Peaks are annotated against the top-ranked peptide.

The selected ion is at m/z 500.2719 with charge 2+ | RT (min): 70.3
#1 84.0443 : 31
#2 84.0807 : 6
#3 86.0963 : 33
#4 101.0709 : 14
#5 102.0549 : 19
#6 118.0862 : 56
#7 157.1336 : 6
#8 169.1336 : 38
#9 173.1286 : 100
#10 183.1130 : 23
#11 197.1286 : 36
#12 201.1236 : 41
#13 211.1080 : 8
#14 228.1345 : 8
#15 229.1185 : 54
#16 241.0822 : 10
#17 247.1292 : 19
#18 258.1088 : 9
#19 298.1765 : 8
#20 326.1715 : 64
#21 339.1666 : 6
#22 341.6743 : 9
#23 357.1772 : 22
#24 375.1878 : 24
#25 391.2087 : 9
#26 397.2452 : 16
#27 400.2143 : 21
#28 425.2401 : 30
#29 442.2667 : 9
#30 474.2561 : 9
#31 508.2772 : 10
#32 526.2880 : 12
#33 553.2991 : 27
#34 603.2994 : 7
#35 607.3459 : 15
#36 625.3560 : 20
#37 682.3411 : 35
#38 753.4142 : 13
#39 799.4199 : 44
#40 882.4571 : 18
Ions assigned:
imm E-H2O: 84.0443
imm L/I: 86.0963
imm Q: 101.0709
imm E: 102.0549
y1: 118.0862
int PV-CO: 169.1336
a2: 173.1286
b2-H2O: 183.1130
int PV: 197.1286
b2: 201.1236
int VQ: 228.1345
y2-H2O: 229.1185
y2: 247.1292
int QE: 258.1088
b3: 298.1765
int PVE: 326.1715
y3-H2O: 357.1772
y3: 375.1878
b4: 397.2452
int PVEV: 425.2401
y4: 474.2561
b5-H2O: 508.2772
b5: 526.2880
int PVEVQ: 553.2991
y5: 603.2994
b6-H2O: 607.3459
b6: 625.3560
int PVEVQE: 682.3411
b7: 753.4142
y7: 799.4199
b8: 882.4571
Assignment: SLPVEVQEV
Assignment confidence: confident, 99%
Competing matches: nothing close
Modifications: none | Molecular formula: C44H74N10O16 | Calculated monoisotopic mass: 998.5284 Da | Explained intensity: 91% | Protein match: Regulation of nuclear pre-mRNA domain-containing protein 1A (RPRD1A, Q96P16) | Organism: Homo sapiens | Precursor neutral mass: 998.529 Da | Residues whose order the peaks leave open: S1-L2

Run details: Species: Homo sapiens. Conditions of this sample: run type: fraction series; strain: SK-N-MC expressing HLA-A*02:01; material: cells; health: Ewing sarcoma; treatment: interferon gamma; dose: 100 IU/mL; time: 24 h; extract: HLA class I peptides (bb7.2 immunoprecipitation); fraction: 9. Digestion: none; peptides measured without protease treatment. Spectra from Orbitrap Fusion, fragmentation method HCD.